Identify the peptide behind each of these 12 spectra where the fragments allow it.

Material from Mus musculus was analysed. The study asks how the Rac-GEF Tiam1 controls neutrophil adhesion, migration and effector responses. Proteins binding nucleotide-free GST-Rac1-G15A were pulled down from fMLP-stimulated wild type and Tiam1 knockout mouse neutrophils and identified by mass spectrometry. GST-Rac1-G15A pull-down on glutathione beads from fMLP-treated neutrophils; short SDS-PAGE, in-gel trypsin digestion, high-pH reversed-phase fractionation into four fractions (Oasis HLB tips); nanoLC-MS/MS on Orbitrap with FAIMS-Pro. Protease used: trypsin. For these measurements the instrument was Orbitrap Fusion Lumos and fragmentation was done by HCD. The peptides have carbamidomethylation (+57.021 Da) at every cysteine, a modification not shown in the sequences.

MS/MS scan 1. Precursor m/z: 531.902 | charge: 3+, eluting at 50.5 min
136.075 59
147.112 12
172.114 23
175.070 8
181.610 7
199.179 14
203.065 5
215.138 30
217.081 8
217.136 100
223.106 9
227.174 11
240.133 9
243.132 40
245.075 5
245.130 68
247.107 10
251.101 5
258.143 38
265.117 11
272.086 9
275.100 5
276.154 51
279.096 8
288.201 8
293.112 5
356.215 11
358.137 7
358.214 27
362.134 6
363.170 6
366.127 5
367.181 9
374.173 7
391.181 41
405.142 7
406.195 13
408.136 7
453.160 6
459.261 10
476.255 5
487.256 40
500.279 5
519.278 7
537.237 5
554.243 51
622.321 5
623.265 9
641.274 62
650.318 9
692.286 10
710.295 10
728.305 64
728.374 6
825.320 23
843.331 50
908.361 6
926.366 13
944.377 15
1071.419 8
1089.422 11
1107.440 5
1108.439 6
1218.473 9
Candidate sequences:
1. MLLEYTDSSYDEK | 99%
Share of listed intensity explained: 88%
From protein: Glutathione S-transferase Mu 1 (Gstm1, P10649)
Measured neutral mass: 1592.684 Da
Fragment matches: 136.075: imm. Y, 147.112: y1, 175.070: internal-SS, 199.179: internal-LL-28, 203.065: internal-DS, 215.138: internal-LE-28, 217.081: internal-TD, 217.136: a2, 223.106: internal-SY-28, 227.174: internal-LL, 243.132: internal-LE, 245.075: internal-DE, 245.130: b2, 247.107: internal-YT-18, 251.101: internal-SY, 258.143: y2-18, 265.117: internal-YT, 275.100: internal-EY-18, 276.154: y2, 279.096: internal-YD, 293.112: internal-EY, 356.215: internal-LLE, 358.214: b3, 366.127: internal-SYD, 391.181: y3, 406.195: internal-LEY, 408.136: internal-YDE, 453.160: internal-DSSY, 459.261: a4, 487.256: b4, 519.278: internal-LLEY, 554.243: y4, 622.321: a5, 623.265: y5-18, 641.274: y5, 650.318: b5, 710.295: y6-18, 728.305: y6, 825.320: y7-18, 843.331: y7, 926.366: y8-18, 944.377: y8, 1089.422: y9-18, 1107.440: y9, 1108.439: y9 isotope, 1218.473: y10-18

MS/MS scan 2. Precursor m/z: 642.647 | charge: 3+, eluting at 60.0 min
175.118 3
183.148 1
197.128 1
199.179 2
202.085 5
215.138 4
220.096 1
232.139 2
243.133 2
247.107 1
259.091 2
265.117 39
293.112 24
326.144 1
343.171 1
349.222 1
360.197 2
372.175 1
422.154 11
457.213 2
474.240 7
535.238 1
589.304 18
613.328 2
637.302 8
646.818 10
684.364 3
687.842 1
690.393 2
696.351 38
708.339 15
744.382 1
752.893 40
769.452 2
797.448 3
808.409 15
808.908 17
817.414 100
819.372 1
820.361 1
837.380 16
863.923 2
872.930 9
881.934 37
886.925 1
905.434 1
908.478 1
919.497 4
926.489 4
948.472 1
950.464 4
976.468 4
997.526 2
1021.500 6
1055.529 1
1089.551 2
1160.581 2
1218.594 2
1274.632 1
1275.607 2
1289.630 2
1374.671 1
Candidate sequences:
1. YEEIVDRAIEAYNQGR | 99%
Share of listed intensity explained: 92%
From protein: Neutrophilic granule protein (Ngp, O08692)
Measured neutral mass: 1924.919 Da
Fragment matches: 175.118: y1, 215.138: internal-EI-28, 232.139: y2, 243.133: internal-EI, 259.091: internal-EE, 265.117: a2, 293.112: b2, 343.171: y3-17, 360.197: y3, 372.175: internal-EEI, 422.154: b3, 457.213: y4-17, 474.240: y4, 535.238: b4, 589.304: y10^2, 637.302: y5, 646.818: y11^2, 687.842: y12-17^2, 696.351: y12^2, 708.339: y6, 744.382: y13-17^2, 752.893: y13^2, 808.409: y14-18^2, 808.908: y14-17^2, 817.414: y14^2, 819.372: y7-18, 820.361: y7-17, 837.380: y7, 872.930: y15-18^2, 881.934: y15^2, 905.434: b7, 948.472: a8, 950.464: y8, 976.468: b8, 1021.500: y9, 1089.551: b9, 1160.581: y10-17, 1218.594: b10, 1275.607: y11-17, 1289.630: b11, 1374.671: y12-17

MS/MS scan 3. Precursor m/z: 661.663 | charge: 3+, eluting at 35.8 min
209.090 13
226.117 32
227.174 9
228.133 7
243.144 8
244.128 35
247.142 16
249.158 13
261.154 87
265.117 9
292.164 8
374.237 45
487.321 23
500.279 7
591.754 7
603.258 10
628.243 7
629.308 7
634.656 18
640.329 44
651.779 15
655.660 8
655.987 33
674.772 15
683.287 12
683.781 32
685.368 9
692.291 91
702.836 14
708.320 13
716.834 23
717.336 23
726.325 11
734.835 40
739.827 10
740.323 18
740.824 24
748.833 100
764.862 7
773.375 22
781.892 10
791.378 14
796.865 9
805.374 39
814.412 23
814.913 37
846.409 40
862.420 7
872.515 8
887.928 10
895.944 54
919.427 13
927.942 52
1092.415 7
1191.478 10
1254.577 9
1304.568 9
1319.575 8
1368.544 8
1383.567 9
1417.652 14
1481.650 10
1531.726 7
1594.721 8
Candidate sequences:
1. KYEEM(+15.99)REEASNILLNK | 99%
Share of listed intensity explained: 69%
From protein: Unconventional myosin-If (Myo1f, P70248)
Measured neutral mass: 1981.967 Da
Fragment matches: 227.174: internal-IL, 228.133: internal-NI, 243.144: y2-18, 244.128: y2-17, 261.154: y2, 292.164: b2, 374.237: y3, 487.321: y4, 591.754: b9^2, 640.329: precursor-64^3, 655.660: precursor-18^3, 655.987: precursor-17^3, 683.287: b11-18^2, 683.781: b11-17^2, 692.291: b11^2, 739.827: b12-18^2, 740.323: b12-17^2, 740.824: b12-17^2 isotope, 748.833: b12^2, 773.375: y13-17^2, 781.892: y13^2, 796.865: b13-17^2, 805.374: b13^2, 814.412: y14-64^2, 814.913: y14-64^2 isotope, 846.409: y14^2, 872.515: y8, 895.944: y15-64^2, 919.427: y15-17^2, 927.942: y15^2, 1319.575: b11-64, 1383.567: b11

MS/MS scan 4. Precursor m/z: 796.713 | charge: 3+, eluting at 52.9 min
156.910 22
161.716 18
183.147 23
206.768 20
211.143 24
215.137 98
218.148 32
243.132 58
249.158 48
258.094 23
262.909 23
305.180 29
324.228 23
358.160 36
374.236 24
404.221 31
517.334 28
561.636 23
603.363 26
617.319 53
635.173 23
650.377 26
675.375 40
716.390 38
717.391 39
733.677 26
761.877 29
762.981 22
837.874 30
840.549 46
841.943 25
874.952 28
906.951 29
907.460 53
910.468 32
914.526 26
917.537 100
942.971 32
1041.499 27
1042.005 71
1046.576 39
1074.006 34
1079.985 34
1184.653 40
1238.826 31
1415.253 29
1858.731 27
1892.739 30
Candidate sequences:
1. IEDM(+15.99)AM(+15.99)MTHLHEPAVLYNLK | 45%
2. IEDM(+15.99)AMM(+15.99)THLHEPAVLYNLK | 40%
Measured neutral mass: 2387.117 Da
Fragment matches for the first candidate: 215.137: a2, 243.132: b2, 358.160: b3, 374.236: y3, 650.377: y5, 717.391: y12^2, 874.952: y15-64^2, 906.951: y15^2, 907.460: y15^2 isotope, 917.537: y8, 1046.576: y9

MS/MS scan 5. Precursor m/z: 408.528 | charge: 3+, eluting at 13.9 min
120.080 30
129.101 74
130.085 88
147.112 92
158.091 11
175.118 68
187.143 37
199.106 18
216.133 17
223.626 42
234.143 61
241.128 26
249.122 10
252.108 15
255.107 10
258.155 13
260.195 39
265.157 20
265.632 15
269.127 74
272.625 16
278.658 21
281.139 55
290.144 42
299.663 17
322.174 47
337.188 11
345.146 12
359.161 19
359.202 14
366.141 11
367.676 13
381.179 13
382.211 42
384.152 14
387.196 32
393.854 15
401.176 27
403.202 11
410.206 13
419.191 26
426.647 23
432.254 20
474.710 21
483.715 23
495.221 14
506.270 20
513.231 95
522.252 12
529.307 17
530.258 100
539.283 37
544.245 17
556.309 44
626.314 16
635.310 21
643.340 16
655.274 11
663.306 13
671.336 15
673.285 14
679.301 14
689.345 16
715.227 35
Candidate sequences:
1. TREFEDRDR | 99%
Share of listed intensity explained: 28%
From protein: Core-binding factor subunit beta (Cbfb, Q08024)
Measured neutral mass: 1222.562 Da
Fragment matches: 120.080: imm. F, 158.091: y1-17, 175.118: y1, 223.626: y3^2, 241.128: b2-17, 258.155: b2, 272.625: y4-17^2, 281.139: y4^2, 290.144: y2, 359.202: a3, 387.196: b3, 401.176: internal-EDR, 419.191: y6^2, 474.710: y7-18^2, 483.715: y7^2, 544.245: y4-17, 635.310: a5, 663.306: b5, 673.285: y5-17

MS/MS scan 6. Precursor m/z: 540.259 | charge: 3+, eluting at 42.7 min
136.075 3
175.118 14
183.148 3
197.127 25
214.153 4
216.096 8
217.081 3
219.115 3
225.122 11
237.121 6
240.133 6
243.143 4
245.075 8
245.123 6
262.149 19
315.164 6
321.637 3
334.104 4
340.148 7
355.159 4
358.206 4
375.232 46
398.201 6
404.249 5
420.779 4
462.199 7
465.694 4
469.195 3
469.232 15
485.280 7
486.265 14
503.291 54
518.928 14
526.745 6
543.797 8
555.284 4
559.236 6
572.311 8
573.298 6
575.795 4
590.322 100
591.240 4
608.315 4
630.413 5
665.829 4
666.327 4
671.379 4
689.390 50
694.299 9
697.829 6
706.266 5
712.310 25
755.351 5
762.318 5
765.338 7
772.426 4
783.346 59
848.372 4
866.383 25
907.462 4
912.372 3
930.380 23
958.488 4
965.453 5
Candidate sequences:
1. (-17.03)-QLDEKDAM(+15.99)VSQLSR | 99%
Share of listed intensity explained: 86%
From protein: Myosin-4 (Myh4, Q5SX39)
Measured neutral mass: 1617.755 Da
Fragment matches: 175.118: y1, 197.127: a2, 216.096: internal-SQ, 217.081: internal-DE-28, 225.122: b2, 243.143: y4-18^2, 245.075: internal-DE, 245.123: y2-17, 262.149: y2, 315.164: internal-KDA, 334.104: internal-DAM(+15.99), 340.148: b3, 358.206: y3-17, 375.232: y3, 462.199: internal-KDAM(+15.99), 465.694: b8^2, 485.280: y4-18, 486.265: y4-17, 503.291: y4, 518.928: precursor-64^3, 543.797: y10-64^2, 572.311: y5-18, 573.298: y5-17, 575.795: y10^2, 590.322: y5, 665.829: y12-64^2, 666.327: y12-64^2 isotope, 671.379: y6-18, 689.390: y6, 694.299: b6-18, 697.829: y12^2, 712.310: b6, 755.351: a7, 765.338: b7-18, 772.426: y7-64, 783.346: b7, 866.383: b8-64, 907.462: y8, 912.372: b8-18, 930.380: b8, 958.488: y9-64, 965.453: b9-64

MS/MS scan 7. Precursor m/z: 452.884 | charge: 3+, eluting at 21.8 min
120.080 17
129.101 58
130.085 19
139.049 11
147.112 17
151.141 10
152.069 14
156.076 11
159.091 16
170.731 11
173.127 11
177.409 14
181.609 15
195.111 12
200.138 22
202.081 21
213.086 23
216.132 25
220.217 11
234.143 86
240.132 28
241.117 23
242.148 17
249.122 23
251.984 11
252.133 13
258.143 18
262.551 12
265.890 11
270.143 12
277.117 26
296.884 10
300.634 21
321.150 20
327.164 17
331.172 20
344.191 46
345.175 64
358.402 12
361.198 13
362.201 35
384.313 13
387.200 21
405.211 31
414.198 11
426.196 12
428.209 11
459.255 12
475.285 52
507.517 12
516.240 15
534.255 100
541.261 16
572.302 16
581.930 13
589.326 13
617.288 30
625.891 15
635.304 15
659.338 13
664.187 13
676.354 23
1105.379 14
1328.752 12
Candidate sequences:
1. KEFEM(+15.99)SNLQSK | 99%
Share of listed intensity explained: 62%
Measured neutral mass: 1355.630 Da
Fragment matches: 120.080: imm. F, 129.101: y1-18, 130.085: y1-17, 147.112: y1, 202.081: internal-SN, 216.132: y2-18, 234.143: y2, 240.132: b2-18, 241.117: b2-17, 242.148: internal-LQ, 249.122: internal-EF-28, 258.143: b2, 277.117: internal-EF, 344.191: y3-18, 345.175: y3-17, 362.201: y3, 387.200: b3-18, 405.211: b3, 475.285: y4, 516.240: b4-18, 534.255: b4, 572.302: y5-17, 589.326: y5, 617.288: b5-64, 659.338: y6-17, 676.354: y6

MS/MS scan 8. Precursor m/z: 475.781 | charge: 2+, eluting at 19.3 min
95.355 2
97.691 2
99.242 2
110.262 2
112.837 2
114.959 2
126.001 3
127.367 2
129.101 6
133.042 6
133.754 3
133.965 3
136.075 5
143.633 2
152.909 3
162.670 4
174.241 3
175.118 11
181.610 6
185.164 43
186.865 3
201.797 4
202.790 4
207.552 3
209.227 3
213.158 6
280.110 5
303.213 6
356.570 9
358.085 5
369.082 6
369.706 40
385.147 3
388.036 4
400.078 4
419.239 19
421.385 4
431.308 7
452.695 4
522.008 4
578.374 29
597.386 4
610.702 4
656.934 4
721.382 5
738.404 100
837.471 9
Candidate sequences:
1. LVCFKKR | 99%
Share of listed intensity explained: 69%
From protein: Glutathione S-transferase class-mu 26 kDa isozyme (P08515)
Measured neutral mass: 949.547 Da
Fragment matches: 133.042: imm. C(cam), 175.118: y1, 185.164: a2, 213.158: b2, 303.213: y2, 369.706: y5^2, 419.239: y6^2, 431.308: y3, 578.374: y4, 721.382: y5-17, 738.404: y5, 837.471: y6

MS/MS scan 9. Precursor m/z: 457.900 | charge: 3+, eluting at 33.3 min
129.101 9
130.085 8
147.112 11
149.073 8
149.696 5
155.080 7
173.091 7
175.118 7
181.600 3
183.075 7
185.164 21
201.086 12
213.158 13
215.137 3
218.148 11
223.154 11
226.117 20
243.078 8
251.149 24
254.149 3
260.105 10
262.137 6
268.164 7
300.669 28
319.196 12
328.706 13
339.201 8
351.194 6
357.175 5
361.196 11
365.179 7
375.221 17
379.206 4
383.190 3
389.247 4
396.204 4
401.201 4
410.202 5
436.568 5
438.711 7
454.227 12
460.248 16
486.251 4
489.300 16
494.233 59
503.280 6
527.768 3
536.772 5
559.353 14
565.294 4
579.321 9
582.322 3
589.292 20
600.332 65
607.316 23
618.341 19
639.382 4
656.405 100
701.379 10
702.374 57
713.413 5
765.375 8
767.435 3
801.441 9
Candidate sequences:
1. HLQDLM(+15.99)EGLTAK | 99%
Share of listed intensity explained: 43%
Measured neutral mass: 1370.678 Da
Fragment matches: 129.101: y1-18, 130.085: y1-17, 147.112: y1, 218.148: y2, 223.154: a2, 251.149: b2, 300.669: y6-18^2, 319.196: y3, 351.194: y7-64^2, 357.175: internal-LQD, 361.196: b3-18, 379.206: b3, 383.190: y7^2, 401.201: internal-EGLT, 436.568: precursor-64^3, 489.300: y5, 494.233: b4, 579.321: a5, 600.332: y6-18, 607.316: b5, 618.341: y6, 701.379: y7-64, 765.375: y7

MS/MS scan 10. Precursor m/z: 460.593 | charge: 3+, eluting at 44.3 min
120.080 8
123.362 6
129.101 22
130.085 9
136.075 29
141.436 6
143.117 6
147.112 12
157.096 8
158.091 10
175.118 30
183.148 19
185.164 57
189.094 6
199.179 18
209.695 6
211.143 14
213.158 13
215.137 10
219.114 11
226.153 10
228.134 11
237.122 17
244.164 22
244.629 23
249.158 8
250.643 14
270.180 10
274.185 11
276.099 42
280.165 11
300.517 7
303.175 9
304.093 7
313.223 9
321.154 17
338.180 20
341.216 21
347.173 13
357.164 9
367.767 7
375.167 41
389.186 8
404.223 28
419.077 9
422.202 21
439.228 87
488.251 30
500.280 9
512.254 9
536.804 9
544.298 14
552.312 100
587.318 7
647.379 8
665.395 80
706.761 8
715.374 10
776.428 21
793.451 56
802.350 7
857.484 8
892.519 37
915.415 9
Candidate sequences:
1. IVGAM(+15.99)VQIITYR | 99%
Share of listed intensity explained: 67%
Measured neutral mass: 1378.757 Da
Fragment matches: 129.101: internal-VG-28, 136.075: imm. Y, 157.096: internal-VG, 158.091: y1-17, 175.118: y1, 185.164: a2, 213.158: b2, 215.137: internal-IT, 228.134: internal-VQ, 270.180: b3, 276.099: internal-GAM(+15.99), 313.223: a4, 321.154: y2-17, 338.180: y2, 341.216: b4, 375.167: internal-M(+15.99)VQ, 422.202: y3-17, 439.228: y3, 488.251: b5, 552.312: y4, 587.318: b6, 647.379: y5-18, 665.395: y5, 715.374: b7, 776.428: y6-17, 793.451: y6, 892.519: y7

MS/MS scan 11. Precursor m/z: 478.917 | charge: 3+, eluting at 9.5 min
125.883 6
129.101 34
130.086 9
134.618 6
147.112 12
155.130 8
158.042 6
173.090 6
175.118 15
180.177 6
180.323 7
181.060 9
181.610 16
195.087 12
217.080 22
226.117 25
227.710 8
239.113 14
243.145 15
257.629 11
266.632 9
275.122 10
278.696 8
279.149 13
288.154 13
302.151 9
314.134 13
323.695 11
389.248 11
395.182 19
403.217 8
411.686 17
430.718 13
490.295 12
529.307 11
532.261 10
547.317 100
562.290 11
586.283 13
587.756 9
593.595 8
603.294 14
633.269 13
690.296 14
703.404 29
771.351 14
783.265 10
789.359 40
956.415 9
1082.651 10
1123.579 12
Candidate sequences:
1. VGHHTAEGVGTNKK | 99%
Share of listed intensity explained: 59%
From protein: Double-stranded RNA-binding protein Staufen homolog 1 (Stau1, Q9Z108)
Measured neutral mass: 1433.729 Da
Fragment matches: 129.101: a2, 130.086: y1-17, 147.112: y1, 173.090: internal-TA, 195.087: internal-GH, 239.113: internal-HT, 243.145: internal-NK, 257.629: b5-18^2, 266.632: b5^2, 275.122: internal-HH, 302.151: b6^2, 323.695: y6^2, 389.248: y3, 395.182: b8^2, 490.295: y4, 529.307: y5-18, 532.261: b5, 547.317: y5, 562.290: y11-18^2, 603.294: b6, 703.404: y7, 771.351: b8-18, 789.359: b8, 1123.579: y11-18

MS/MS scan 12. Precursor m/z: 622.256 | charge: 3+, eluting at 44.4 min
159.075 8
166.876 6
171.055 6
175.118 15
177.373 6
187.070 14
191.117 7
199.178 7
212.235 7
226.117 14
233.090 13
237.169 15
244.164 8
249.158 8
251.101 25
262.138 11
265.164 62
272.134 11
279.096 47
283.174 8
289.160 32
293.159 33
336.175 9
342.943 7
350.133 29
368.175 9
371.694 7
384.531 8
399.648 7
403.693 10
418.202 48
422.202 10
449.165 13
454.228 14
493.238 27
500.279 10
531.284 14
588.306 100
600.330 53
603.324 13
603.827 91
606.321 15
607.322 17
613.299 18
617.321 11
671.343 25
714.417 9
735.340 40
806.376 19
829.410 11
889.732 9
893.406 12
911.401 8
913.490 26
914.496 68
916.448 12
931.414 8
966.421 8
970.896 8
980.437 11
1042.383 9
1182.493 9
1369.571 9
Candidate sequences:
1. YDAFGEDSSSAM(+15.99)GIENR | 99%
Share of listed intensity explained: 42%
From protein: Nucleolar protein 58 (Nop58, Q6DFW4)
Measured neutral mass: 1863.746 Da
Fragment matches: 175.118: y1, 251.101: a2, 272.134: y2-17, 279.096: b2, 289.160: y2, 336.175: y6-64^2, 350.133: b3, 368.175: y6^2, 371.694: y7-64^2, 403.693: y7^2, 418.202: y3, 449.165: internal-FGED, 531.284: y4, 588.306: y5, 671.343: y6-64, 735.340: y6, 806.376: y7, 829.410: y8-64, 893.406: y8, 916.448: y9-64, 980.437: y9, 1182.493: y11